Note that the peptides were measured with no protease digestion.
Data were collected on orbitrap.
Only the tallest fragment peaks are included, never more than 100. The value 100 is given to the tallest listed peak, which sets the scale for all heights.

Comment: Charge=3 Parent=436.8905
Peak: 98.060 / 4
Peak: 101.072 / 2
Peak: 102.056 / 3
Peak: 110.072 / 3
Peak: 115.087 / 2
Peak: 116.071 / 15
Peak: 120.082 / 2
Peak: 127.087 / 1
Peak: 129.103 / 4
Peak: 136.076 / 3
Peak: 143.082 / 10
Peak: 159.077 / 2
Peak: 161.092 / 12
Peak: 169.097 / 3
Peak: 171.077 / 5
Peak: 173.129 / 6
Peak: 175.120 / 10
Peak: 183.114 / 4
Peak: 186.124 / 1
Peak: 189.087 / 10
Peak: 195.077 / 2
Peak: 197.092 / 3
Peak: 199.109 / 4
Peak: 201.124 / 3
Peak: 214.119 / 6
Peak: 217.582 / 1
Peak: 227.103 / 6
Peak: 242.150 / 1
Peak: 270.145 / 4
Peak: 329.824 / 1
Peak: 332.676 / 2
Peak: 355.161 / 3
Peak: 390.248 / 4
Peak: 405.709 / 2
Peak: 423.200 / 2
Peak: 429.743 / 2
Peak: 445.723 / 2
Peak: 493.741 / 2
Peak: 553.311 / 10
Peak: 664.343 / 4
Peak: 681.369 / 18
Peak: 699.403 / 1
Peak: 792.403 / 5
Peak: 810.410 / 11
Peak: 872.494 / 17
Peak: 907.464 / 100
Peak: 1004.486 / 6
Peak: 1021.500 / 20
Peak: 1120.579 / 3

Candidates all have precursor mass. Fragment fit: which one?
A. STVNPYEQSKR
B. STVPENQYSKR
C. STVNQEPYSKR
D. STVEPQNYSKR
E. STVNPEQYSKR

E fits best.

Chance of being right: 99%
Labelled peaks:
| m/z | ion |
|---|---|
| 101.072 | imm(Q) |
| 102.056 | imm(E) |
| 136.076 | imm(Y) |
| 161.092 | a2 |
| 171.077 | b2-H2O |
| 173.129 | int. TV-CO |
| 175.120 | y1 |
| 183.114 | int. TV-H2O |
| 186.124 | int. VN-CO |
| 189.087 | b2 |
| 199.109 | int. PE-CO |
| 201.124 | int. TV |
| 214.119 | int. VN |
| 227.103 | int. PE |
| 270.145 | b3-H2O |
| 332.676 | y5-NH3++ |
| 355.161 | int. PEQ |
| 390.248 | y3 |
| 405.709 | y6++ |
| 445.723 | y7-NH3++ |
| 553.311 | y4 |
| 664.343 | y5-NH3 |
| 681.369 | y5 |
| 792.403 | y6-H2O |
| 810.410 | y6 |
| 907.464 | y7 |
| 1004.486 | y8-NH3 |
| 1021.500 | y8 |
| 1120.579 | y9 |